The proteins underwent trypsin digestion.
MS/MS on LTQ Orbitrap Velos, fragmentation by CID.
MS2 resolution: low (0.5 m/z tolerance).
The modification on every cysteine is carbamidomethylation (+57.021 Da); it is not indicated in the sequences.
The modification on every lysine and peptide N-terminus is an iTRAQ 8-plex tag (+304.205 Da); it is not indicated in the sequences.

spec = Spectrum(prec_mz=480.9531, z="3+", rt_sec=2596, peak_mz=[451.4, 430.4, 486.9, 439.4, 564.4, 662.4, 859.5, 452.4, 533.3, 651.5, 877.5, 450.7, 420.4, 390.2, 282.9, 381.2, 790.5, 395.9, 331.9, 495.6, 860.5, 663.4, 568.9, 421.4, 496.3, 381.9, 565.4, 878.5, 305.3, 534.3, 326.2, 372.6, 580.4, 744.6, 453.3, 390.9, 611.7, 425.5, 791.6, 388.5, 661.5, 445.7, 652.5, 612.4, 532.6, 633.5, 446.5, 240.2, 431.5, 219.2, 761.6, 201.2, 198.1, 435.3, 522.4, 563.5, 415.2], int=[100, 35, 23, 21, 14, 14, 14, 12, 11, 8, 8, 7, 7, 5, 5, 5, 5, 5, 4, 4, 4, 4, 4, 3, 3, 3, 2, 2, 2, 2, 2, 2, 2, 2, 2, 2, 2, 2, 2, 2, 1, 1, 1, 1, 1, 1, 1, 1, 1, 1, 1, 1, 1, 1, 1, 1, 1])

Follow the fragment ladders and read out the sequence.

The precursor sits at m/z 480.9531 with charge 3+, so the neutral mass is 1439.837 Da.

For the y series, read from the C-terminus and start from water plus a proton (19.018):
y1 451.4: +432.4 = K(+304.21)
y2 564.4: +113.0 = L/I
y3 651.5: +87.1 = S
Subtract the last y ion from the whole peptide (MH+): 789.3 = residues left unassigned

b ladder (N-terminus first), start = proton (1.007):
b1 420.4: +419.4 = D with the terminal +304.21
b2 533.3: +112.9 = L/I
b3 662.4: +129.1 = E
b4 790.5: +128.1 = Q
b5 877.5: +87.0 = S
Remaining mass between the last b ion and MH+ - H2O: 545.3 = a gap consistent with K(+304.21) + L/I

Matched peptide: DIEQSIK. Calculated mass: 1439.845 Da. Telling L from I takes more than these masses.

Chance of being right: 99%
Explained peaks: 282.9: y2 2+ | 390.2: y4 2+ | 395.9: b4 2+ | 420.4: b1 | 430.4: b5-H2O 2+ | 439.4: b5 2+ | 451.4: y1 | 452.4: y1 M+1 | 486.9: b6-H2O 2+ | 533.3: b2 | 534.3: b2 M+1 | 564.4: y2 | 565.4: y2 M+1 | 651.5: y3 | 652.5: y3 M+1 | 662.4: b3 | 663.4: b3 M+1 | 790.5: b4 | 791.6: b4 M+1 | 859.5: b5-H2O | 877.5: b5 | 878.5: b5 M+1